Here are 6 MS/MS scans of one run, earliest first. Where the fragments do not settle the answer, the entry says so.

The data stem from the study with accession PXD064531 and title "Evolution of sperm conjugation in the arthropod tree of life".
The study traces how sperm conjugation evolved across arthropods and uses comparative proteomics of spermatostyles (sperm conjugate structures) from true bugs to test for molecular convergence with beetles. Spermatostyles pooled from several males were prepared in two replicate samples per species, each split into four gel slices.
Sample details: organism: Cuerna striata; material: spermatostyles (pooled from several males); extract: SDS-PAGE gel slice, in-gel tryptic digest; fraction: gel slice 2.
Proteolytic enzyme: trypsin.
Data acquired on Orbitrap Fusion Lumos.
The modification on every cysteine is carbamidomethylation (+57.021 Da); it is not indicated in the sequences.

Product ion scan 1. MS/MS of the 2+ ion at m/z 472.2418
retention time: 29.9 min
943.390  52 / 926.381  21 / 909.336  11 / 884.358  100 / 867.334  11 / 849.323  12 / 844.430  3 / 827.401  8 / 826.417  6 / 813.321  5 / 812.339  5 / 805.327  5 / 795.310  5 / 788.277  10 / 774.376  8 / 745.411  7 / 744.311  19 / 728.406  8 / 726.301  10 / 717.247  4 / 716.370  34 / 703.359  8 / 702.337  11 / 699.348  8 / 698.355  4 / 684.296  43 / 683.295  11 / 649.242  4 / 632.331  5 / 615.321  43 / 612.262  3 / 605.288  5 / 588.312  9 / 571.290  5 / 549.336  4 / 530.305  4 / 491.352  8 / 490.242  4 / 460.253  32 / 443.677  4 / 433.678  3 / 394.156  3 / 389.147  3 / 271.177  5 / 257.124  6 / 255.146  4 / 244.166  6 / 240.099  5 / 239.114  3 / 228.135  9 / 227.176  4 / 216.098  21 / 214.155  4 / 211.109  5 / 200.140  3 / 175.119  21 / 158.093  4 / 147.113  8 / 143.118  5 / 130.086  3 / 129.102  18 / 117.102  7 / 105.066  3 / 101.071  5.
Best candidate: not identified
Neutral mass: 942.469 Da

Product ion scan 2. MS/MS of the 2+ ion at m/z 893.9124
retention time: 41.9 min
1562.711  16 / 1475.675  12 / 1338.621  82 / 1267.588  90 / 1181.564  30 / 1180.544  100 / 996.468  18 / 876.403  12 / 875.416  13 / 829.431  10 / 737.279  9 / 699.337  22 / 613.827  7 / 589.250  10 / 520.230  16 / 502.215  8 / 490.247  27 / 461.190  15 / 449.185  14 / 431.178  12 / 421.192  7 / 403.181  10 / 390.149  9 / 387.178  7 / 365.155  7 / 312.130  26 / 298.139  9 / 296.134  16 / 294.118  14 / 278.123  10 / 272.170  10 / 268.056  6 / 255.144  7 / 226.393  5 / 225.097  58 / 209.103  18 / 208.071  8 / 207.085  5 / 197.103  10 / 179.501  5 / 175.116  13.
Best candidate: no peptide assigned
Neutral mass: 1785.810 Da

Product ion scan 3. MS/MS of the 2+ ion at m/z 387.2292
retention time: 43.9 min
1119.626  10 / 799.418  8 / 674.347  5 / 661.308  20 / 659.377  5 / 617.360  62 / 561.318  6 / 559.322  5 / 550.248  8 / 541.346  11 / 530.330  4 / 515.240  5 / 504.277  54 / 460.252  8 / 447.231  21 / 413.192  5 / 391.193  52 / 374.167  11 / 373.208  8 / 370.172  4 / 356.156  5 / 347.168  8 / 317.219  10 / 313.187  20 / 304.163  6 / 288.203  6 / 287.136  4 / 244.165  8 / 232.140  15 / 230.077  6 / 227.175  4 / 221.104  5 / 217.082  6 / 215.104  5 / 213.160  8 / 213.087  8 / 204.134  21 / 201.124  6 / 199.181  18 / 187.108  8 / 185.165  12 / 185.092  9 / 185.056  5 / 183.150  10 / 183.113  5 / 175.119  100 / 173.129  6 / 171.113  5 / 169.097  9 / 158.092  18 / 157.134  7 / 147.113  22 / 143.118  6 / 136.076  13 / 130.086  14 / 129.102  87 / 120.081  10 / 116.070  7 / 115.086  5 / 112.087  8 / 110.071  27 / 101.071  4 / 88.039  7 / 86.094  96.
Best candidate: GVLISER
Probability correct: 90%
Neutral mass: 772.444 Da; Order not fixed by the main ion series: G1-V2
Peaks accounted for: y1 175.12 | a2 129.10 | y5 617.36 | y4 504.28 | y3 391.19 | y1-NH3 158.09 | LI-CO internal 199.18 | VL-CO internal 185.17 | y3-NH3 374.17 | VL internal 213.16 | immonium R-NH3 112.09 | IS internal 201.12 | SE internal 217.08 | y2 304.16 | IS-CO internal 173.13 | IS-H2O internal 183.11 | LI internal 227.18 | y2-NH3 287.14

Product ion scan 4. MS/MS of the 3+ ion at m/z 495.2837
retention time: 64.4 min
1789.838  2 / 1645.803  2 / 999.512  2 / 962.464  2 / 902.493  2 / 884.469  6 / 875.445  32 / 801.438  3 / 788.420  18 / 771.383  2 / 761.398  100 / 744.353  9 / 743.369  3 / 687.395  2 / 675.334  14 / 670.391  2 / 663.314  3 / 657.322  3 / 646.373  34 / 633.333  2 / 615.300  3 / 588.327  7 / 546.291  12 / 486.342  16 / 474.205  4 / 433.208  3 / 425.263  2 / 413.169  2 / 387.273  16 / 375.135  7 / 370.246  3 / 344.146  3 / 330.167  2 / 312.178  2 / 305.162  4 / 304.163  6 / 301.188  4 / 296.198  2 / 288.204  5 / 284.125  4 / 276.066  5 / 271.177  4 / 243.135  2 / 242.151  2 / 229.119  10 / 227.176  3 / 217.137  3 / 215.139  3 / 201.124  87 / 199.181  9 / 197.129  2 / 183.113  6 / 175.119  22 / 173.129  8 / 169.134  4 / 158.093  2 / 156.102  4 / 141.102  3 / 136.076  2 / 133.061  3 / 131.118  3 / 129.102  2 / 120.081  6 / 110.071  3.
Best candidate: LILQNTNVYIHR
Probability correct: 99%
Neutral mass: 1482.829 Da; Order not fixed by the main ion series: L3-N5
Peaks accounted for: y1 175.12 | a2 199.18 | y4 588.33 | y7-H2O 884.47 | immonium H 110.07 | b2 227.18 | y6 801.44 | y1-NH3 158.09 | y3 425.26 | y7 902.49 | immonium Y 136.08 | y5 687.40 | y2 312.18
Probable co-eluting peptide: DIDCVVIR, 2+, precursor 495.26. Ions: b2 229.12 | y2 288.20 | b3 344.15 | y3 387.27 | y4 486.34 | y5 646.37 | y6 761.40

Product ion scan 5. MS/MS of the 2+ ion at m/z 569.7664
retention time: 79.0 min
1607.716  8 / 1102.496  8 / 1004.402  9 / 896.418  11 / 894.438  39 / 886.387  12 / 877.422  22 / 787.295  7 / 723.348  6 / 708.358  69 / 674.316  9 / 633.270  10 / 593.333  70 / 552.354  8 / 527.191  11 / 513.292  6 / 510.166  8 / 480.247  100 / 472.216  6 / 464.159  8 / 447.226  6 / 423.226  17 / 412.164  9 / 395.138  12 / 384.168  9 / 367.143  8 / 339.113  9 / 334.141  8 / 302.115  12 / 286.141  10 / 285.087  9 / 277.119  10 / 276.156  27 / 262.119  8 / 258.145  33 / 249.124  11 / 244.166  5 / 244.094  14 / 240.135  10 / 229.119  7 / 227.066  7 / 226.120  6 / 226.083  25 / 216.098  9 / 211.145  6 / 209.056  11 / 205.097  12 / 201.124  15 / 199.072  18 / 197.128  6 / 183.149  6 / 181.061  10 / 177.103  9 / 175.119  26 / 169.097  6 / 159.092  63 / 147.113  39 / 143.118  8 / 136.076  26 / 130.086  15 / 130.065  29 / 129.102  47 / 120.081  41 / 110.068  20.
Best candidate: not identified
Neutral mass: 1137.518 Da
Several fragments fit a peptide of similar m/z: ENWDIGFEK, 2+, precursor 569.26. Ions: y1 147.11 | b2 244.09 | y2 276.16 | y3 423.23 | y4 480.25 | y5 593.33 | y6 708.36 | y7 894.44

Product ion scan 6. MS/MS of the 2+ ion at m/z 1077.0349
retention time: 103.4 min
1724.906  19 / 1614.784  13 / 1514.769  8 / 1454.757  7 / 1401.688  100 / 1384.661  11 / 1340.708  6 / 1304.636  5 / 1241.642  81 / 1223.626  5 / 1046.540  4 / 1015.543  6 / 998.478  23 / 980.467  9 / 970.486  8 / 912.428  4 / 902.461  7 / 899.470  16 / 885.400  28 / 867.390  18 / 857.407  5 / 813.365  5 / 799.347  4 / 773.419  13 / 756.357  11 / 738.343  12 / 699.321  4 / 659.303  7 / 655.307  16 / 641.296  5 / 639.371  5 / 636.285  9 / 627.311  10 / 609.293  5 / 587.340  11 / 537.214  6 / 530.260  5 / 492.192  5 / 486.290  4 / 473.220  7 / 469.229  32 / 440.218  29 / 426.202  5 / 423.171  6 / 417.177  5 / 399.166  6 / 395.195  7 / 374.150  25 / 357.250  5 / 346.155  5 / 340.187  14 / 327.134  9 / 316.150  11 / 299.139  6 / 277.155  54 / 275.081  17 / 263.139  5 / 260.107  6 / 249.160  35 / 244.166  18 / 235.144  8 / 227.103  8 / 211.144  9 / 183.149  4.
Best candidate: unassigned
Neutral mass: 2152.055 Da
Several fragments fit a peptide of similar m/z: SIDLPLLPGNSFPNNIGQTR, 2+, precursor 1077.07. Ions: b3 316.15 | b6 639.37 | y8 899.47 | y9 1046.54 | y12 1304.64 | y13 1401.69 | y14 1514.77 | y16 1724.91